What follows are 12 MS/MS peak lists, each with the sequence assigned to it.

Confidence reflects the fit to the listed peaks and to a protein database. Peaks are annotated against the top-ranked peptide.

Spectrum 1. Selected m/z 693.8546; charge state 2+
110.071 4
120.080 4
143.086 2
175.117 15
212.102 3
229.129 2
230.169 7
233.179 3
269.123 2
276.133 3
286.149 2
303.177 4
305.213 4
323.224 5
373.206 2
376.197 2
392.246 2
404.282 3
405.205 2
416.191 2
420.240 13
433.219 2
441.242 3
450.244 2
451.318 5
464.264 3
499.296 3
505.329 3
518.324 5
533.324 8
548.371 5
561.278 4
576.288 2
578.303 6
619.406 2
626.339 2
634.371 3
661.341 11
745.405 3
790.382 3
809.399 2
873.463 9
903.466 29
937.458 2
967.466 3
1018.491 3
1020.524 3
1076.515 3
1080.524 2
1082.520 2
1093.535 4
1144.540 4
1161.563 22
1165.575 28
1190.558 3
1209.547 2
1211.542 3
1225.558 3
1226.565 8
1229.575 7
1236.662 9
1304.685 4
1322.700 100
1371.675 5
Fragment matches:
903.47,y7-CH4SO
175.12,y1
420.24,b1
661.34,y5-CH4SO
873.46,b5-CH4SO
533.32,b2
578.30,y4
305.21,intact tag
561.28,y4-NH3
120.08,F immonium
303.18,y2
967.47,y7
634.37,a3
745.41,b4-CH4SO
1020.52,b6-CH4SO
505.33,a2
790.38,y6-CH4SO
809.40,b4
286.15,y2-NH3
937.46,b5
433.22,y3-NH3
392.25,a1
450.24,y3
What it could be:
1) (tmtpro)-DLEM(ox)QFQR | 99%

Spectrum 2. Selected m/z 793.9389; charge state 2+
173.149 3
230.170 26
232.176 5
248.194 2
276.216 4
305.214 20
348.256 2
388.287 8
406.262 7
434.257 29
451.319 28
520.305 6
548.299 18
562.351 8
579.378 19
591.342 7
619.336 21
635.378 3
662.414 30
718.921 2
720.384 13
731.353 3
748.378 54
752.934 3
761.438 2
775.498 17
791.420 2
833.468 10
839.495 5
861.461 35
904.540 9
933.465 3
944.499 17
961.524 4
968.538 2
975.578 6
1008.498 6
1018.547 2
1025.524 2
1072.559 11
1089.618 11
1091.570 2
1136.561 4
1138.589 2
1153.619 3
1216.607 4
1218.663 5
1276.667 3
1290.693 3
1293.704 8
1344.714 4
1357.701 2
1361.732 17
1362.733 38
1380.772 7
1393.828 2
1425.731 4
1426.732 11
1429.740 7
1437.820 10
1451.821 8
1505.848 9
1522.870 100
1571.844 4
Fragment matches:
748.38,b4
861.46,b5
662.41,y3-CH4SO
434.26,b1
451.32,y1
619.34,b3
305.21,intact tag
579.38,y2
548.30,b2
944.50,b6-CH4SO
775.50,y4-CH4SO
720.38,a4
1089.62,y7-CH4SO
1072.56,b7-CH4SO
833.47,a5
904.54,y5-CH4SO
562.35,y2-NH3
406.26,a1
591.34,a3
1008.50,b6
975.58,y6-CH4SO
520.31,a2
839.50,y4
1136.56,b7
1153.62,y7
731.35,b4-NH3
968.54,y5
What it could be:
1) (tmtpro)-ENAELM(ox)QK(tmtpro) | 99%

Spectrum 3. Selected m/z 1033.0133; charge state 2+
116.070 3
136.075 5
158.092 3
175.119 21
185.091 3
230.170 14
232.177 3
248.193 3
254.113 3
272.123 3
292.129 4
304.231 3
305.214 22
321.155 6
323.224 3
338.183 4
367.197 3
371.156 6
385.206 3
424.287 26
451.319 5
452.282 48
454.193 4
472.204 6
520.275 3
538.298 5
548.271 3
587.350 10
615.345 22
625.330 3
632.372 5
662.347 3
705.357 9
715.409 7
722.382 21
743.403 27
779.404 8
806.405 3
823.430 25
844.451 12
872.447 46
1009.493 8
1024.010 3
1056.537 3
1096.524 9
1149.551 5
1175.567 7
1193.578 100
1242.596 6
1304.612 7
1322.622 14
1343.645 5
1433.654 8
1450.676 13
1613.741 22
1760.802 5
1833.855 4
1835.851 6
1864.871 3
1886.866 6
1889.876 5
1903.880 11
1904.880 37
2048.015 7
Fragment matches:
1193.58,y11
452.28,b1
872.45,b4
743.40,b3
424.29,a1
823.43,y7
1613.74,y14
305.21,intact tag
615.35,b2
175.12,y1
722.38,y6
1322.62,y12
1450.68,y13
844.45,a4
587.35,a2
1096.52,y10
705.36,y6-NH3
1009.49,y9
1433.65,y13-NH3
1175.57,y11-H2O
715.41,a3
1304.61,y12-H2O
371.16,EPSG internal
321.16,y2-NH3
472.20,PSGET internal
1242.60,b8
1343.65,b9
136.08,Y immonium
538.30,y4
338.18,y2
292.13,YQ internal
1024.01,precursor-H2O(2+)
185.09,PS internal
806.41,y7-NH3
254.11,PSS-H2O internal
548.27,PSSLY internal
272.12,PSS internal
625.33,y5
158.09,y1-NH3
385.21,PSSL internal
1056.54,b6
What it could be:
1) (tmtpro)-FYQEPSGETPSSLYR | 99%

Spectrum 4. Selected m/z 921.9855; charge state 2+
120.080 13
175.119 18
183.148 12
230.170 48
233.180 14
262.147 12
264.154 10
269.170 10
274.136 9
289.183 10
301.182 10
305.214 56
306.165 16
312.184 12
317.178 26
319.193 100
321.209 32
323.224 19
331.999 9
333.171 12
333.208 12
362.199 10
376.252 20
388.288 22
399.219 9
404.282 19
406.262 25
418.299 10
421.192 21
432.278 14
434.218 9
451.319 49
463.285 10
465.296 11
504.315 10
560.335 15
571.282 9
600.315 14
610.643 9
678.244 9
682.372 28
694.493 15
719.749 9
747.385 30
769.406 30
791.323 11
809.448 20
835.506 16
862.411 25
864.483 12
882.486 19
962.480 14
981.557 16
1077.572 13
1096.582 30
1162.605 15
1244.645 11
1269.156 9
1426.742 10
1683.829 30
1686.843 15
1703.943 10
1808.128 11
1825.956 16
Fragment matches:
305.21,intact tag
451.32,y1
1096.58,b7
769.41,b4
747.39,y3
682.37,b3
406.26,b1
862.41,y4
882.49,b5
981.56,b6
600.32,y2
120.08,F immonium
864.48,b5-H2O
What it could be:
1) [+304.2071]-TFESLVDFC[+45.9877]K[+304.2071] | 90%

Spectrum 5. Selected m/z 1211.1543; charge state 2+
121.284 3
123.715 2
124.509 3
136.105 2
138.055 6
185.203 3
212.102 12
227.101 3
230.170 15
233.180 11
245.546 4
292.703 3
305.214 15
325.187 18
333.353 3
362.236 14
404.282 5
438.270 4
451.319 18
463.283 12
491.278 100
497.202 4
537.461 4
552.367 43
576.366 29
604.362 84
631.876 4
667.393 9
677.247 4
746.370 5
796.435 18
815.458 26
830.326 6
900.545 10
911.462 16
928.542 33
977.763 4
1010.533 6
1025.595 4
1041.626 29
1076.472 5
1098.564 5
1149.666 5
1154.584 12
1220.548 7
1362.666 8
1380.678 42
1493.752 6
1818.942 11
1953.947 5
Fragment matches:
491.28,b2
604.36,b3
552.37,y2
1380.68,y10
928.54,b6
576.37,a3
1041.63,b7
815.46,b5
796.44,y4
325.19,IPN internal
451.32,y1
911.46,y5
305.21,intact tag
362.24,b1
463.28,a2
1154.58,y8
212.10,PN internal
900.55,a6
667.39,y3
1362.67,y10-H2O
1010.53,y6
1493.75,y11
1953.95,b16-NH3
438.27,IPNL internal
227.10,PE internal
What it could be:
1) (tmtpro)-GEIPNLLPEGSVDEDTK(tmtpro) | 99%

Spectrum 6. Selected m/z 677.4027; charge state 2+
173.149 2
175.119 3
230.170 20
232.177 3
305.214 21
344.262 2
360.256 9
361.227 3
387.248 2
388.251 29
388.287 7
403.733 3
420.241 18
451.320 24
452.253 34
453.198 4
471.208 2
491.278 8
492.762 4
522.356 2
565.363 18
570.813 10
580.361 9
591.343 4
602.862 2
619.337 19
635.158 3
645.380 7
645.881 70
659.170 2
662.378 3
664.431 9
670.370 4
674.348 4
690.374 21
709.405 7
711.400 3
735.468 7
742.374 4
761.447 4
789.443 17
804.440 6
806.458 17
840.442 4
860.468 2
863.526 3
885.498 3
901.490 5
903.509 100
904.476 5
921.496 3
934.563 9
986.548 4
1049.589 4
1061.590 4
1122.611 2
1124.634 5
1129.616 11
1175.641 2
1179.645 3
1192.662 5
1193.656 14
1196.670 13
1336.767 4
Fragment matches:
451.32,y1
690.37,b4
305.21,intact tag
619.34,b3
420.24,b1
565.36,y2
789.44,b5
664.43,y3
934.56,y6
491.28,b2
735.47,y4
761.45,a5
591.34,a3
662.38,a4
863.53,y5
What it could be:
1) (tmtpro)-DAQAVNK(tmtpro) | 99%

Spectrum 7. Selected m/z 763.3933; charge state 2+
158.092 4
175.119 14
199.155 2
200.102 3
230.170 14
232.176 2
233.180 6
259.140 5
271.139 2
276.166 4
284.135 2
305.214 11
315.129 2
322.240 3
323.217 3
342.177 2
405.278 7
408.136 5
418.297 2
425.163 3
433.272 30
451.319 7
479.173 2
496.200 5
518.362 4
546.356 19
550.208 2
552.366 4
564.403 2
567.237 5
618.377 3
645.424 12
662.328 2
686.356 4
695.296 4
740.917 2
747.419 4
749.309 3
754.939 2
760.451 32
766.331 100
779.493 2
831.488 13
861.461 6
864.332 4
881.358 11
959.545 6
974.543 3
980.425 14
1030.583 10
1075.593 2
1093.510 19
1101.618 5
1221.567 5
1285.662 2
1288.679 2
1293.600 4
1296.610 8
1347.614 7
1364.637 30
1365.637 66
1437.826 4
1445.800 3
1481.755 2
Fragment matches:
766.33,y7
760.45,b4
433.27,b1
546.36,b2
1093.51,y10
175.12,y1
980.43,y9
831.49,b5
645.42,b3
881.36,y8
305.21,intact tag
1030.58,b7
405.28,a1
959.55,b6
1101.62,b8
259.14,y2-NH3
408.14,y3-NH3
496.20,y4
567.24,y5
695.30,y6
276.17,y2
518.36,a2
158.09,y1-NH3
864.33,y8-NH3
200.10,AQ internal
425.16,y3
749.31,y7-NH3
271.14,AQA internal
479.17,y4-NH3
315.13,DAQ internal
550.21,y5-NH3
342.18,AQAA internal
What it could be:
1) [+304.2071]-QIVDAQAAC[+45.9877]TR | 90%

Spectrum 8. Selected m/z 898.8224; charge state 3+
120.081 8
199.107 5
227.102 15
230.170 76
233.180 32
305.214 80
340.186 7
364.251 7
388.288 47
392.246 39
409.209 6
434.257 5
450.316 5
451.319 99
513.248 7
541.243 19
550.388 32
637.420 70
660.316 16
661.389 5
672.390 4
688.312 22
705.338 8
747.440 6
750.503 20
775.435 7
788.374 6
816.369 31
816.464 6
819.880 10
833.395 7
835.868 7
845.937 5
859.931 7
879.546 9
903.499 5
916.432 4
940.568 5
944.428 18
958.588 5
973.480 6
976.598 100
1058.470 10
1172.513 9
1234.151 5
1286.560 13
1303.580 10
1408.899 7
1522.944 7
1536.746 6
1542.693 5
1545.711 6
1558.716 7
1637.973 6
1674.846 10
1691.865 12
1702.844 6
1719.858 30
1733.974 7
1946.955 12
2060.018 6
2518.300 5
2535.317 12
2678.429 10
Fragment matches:
976.60,y6
451.32,y1
305.21,intact tag
637.42,y3
392.25,b1
550.39,y2
816.37,b4
688.31,b3
750.50,y4
541.24,b2
944.43,b5
660.32,a3
227.10,PE internal
1286.56,b8
1058.47,b6
879.55,y5
1172.51,b7
120.08,F immonium
1408.90,y7
775.44,NNNK[+304.2071] internal
1522.94,y8
513.25,a2
859.93,b9(2+)
364.25,a1
340.19,PEI internal
788.37,a4
199.11,PE-CO internal
958.59,y6-H2O
661.39,NNK[+304.2071] internal
916.43,a5
What it could be:
1) [+304.2071]-SC[+45.9877]FQQNNNK[+304.2071]PEISVK[+304.2071] | 90%

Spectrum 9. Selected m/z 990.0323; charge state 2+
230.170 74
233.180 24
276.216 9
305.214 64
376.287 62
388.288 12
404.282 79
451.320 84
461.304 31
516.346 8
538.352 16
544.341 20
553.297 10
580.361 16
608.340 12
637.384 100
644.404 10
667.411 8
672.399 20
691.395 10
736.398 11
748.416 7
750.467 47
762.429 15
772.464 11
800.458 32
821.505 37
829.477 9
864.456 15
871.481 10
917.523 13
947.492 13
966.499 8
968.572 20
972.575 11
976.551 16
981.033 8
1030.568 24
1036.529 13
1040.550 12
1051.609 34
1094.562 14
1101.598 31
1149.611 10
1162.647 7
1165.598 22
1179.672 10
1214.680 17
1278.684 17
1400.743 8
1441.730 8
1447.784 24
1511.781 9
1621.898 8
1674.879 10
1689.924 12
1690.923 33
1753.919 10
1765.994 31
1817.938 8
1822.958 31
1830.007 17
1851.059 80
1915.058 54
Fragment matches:
637.38,y3
451.32,y1
404.28,b1
305.21,intact tag
376.29,a1
750.47,y4
821.51,y5
1051.61,y7-CH4SO
800.46,b5-CH4SO
461.30,b2
1165.60,b8-CH4SO
672.40,b4-CH4SO
544.34,b3-CH4SO
968.57,y6
1278.68,b9-CH4SO
580.36,y2
864.46,b5
1094.56,b7-CH4SO
947.49,b6-CH4SO
608.34,b3
736.40,b4
1179.67,y8-CH4SO
1511.78,y11-CH4SO
981.03,precursor-H2O(2+)
What it could be:
1) (tmtpro)-VGM(ox)QQM(ox)FALGEK(tmtpro) | 99%

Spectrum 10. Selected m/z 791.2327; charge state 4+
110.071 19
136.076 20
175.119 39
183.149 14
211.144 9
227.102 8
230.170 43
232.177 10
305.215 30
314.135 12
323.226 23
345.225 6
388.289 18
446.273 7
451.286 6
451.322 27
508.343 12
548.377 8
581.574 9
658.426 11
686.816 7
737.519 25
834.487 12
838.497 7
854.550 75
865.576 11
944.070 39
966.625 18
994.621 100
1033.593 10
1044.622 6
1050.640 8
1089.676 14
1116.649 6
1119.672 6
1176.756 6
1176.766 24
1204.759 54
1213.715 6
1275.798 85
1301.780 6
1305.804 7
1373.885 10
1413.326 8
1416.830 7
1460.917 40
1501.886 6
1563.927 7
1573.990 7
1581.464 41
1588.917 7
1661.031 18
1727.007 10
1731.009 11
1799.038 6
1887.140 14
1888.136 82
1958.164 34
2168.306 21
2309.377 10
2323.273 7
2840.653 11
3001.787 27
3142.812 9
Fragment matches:
994.62,b3
1275.80,b6
854.55,y8
1204.76,b5
1581.46,precursor(2+)
1460.92,y11
175.12,y1
944.07,y15(2+)
1958.16,y16
305.22,intact tag
737.52,b1
1176.77,a5
2168.31,y18
966.63,a3
1661.03,y13
183.15,PI-CO internal
1887.14,y15
314.14,PES internal
658.43,y6
865.58,b2
1373.89,y10
211.14,PI internal
227.10,EP internal
446.27,y4
1588.92,b9
1573.99,y12
1501.89,b8
345.23,y3
What it could be:
1) (tmtpro)-K(tmtpro)QEPIAPESISSK(tmtpro)PVIVTGLR | 99%

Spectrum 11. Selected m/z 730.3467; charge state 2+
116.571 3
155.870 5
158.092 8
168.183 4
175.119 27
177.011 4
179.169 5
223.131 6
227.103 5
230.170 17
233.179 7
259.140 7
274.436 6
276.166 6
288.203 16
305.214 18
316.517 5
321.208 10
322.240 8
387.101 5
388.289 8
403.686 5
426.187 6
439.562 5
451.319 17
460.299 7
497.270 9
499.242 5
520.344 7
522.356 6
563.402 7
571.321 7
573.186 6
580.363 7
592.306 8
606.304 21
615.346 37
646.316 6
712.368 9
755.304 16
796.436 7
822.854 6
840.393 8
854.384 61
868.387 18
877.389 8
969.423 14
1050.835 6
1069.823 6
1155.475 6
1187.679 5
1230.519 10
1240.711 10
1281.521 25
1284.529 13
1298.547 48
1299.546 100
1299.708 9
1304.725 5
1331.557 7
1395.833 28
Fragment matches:
854.38,y7
175.12,y1
606.30,b3
868.39,b5
305.21,intact tag
755.30,b4
969.42,b6
592.31,y5
158.09,y1-NH3
840.39,a5
259.14,y2-NH3
276.17,y2
What it could be:
1) [+304.2071]-GEDC[+45.9877]LTSQTR | 90%

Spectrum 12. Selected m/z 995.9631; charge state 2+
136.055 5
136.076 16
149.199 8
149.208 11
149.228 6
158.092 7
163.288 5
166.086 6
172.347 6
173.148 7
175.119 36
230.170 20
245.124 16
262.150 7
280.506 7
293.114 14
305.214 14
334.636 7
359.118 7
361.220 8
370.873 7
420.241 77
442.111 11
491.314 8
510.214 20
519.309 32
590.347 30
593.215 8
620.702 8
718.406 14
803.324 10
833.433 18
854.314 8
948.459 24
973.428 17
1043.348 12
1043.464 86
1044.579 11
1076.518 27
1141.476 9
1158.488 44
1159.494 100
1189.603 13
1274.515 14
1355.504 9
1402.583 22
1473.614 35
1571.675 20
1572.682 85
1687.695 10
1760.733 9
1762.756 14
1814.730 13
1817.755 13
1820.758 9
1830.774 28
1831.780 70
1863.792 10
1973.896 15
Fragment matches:
1043.46,y9
420.24,b1
1158.49,y10
175.12,y1
519.31,b2
590.35,b3
1076.52,b8
948.46,b6
510.21,y4
1571.68,y14
833.43,b5
245.12,y2-NH3
136.08,Y immonium
718.41,b4
293.11,YE internal
305.21,intact tag
1189.60,b9
442.11,YEC[+45.9877] internal
491.31,a2
361.22,y3
158.09,y1-NH3
262.15,y2
359.12,QDD internal
What it could be:
1) [+304.2071]-DVAQDDAGLYEC[+45.9877]VSR | 90%

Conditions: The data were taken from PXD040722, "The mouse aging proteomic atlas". Biological source: Mus musculus. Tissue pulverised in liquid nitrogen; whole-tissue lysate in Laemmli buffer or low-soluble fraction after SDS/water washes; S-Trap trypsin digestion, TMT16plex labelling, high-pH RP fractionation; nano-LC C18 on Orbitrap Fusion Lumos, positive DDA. The proteins were cleaved with trypsin. MS used: Orbitrap Fusion Lumos.